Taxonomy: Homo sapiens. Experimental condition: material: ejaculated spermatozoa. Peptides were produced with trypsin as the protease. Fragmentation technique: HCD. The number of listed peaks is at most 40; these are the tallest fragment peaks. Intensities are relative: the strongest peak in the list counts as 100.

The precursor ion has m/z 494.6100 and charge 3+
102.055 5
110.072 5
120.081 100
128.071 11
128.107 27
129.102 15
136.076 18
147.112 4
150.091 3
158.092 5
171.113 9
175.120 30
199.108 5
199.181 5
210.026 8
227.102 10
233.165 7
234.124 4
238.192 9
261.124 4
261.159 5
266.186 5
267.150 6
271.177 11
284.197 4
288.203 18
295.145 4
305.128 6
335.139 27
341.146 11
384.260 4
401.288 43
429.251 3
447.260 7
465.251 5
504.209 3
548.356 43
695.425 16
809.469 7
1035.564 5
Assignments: 175.120 = y1; 288.203 = y2; 401.288 = y3; 548.356 = y4; 695.425 = y5; 809.469 = y6; 1035.564 = y8; 284.197 = b2; 447.260 = b3; 158.092 = y1-NH3; 271.177 = y2-NH3; 384.260 = y3-NH3; 266.186 = b2-H2O; 429.251 = b3-H2O; 128.107 = a1; 199.108 = PE-CO internal; 227.102 = PE internal; 233.165 = FL-CO internal; 261.124 = YP internal; 261.159 = FL internal; 267.150 = FF-CO internal; 295.145 = FF internal; 341.146 = PEN internal; 504.209 = YPEN internal; 102.055 = Imm-E; 120.081 = Imm-F; 136.076 = Imm-Y
Top hit: [Acetyl]-IKYPENFFLLR
Conf.: 99%
Other candidates: none in contention
Formula: C73H108N16O17 | Error: +0.2 ppm | Backbone bonds with an ion: 8 of 10 | Measured neutral mass: 1480.808 Da | Residues whose order the peaks leave open: I1-K2, P4-E5